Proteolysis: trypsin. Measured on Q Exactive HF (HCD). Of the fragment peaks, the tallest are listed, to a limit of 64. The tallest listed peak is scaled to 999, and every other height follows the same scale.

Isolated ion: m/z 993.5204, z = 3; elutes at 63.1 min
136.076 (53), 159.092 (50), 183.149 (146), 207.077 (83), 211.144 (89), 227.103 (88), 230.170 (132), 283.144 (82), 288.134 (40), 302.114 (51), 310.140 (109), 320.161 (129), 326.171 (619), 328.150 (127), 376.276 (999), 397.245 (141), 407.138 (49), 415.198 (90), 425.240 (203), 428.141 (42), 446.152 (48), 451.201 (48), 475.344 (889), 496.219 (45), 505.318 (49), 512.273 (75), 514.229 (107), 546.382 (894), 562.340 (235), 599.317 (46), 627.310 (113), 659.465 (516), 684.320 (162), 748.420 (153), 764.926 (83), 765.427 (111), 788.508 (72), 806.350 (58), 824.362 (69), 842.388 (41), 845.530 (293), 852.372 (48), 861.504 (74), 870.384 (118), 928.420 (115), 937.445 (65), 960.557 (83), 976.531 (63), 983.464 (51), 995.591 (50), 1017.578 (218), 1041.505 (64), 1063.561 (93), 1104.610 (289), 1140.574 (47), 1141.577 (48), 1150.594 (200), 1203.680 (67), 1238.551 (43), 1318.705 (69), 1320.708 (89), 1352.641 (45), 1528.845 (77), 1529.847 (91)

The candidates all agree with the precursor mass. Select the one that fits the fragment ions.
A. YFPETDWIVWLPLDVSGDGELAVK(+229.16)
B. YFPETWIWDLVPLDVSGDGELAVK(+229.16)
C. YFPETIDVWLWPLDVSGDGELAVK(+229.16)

YFPETWIWDLVPLDVSGDGELAVK(+229.16), candidate B. The number of matched b and y ions is 13 for A, 16 for B and 13 for C.

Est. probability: 0.99
Labelled peaks: {"y1 +K(+229.16)": 376.276, "y2 +V": 475.344, "y3 +A": 546.382, "y4 +L": 659.465, "y5 +E": 788.508, "y6 +G": 845.530, "y7 +D": 960.557, "y8 +G": 1017.578, "y9 +S": 1104.610, "y10 +V": 1203.680, "y11 +D": 1318.705, "y13 +PL": 1528.845, "y13++": 764.926, "b6": 824.362, "b7 +I": 937.445, "b9 +WD": 1238.551, "b6-H2O": 806.350, "a2": 283.144, "int(PL-CO)": 183.149, "int(PL)": 211.144, "int(PE)": 227.103, "int(TW)": 288.134, "int(WD)": 302.114, "int(PET-H2O)": 310.140, "int(PLD)": 326.171, "int(PET)": 328.150, "int(IWD)": 415.198, "int(DLVP)": 425.240, "int(PLDVS)": 512.273, "int(PETW)": 514.229, "int(PETWI)": 627.310, "imm Y": 136.076, "imm W": 159.092, "whole tag": 230.170, "y13++ iso1": 765.427, "y13 iso1": 1529.847}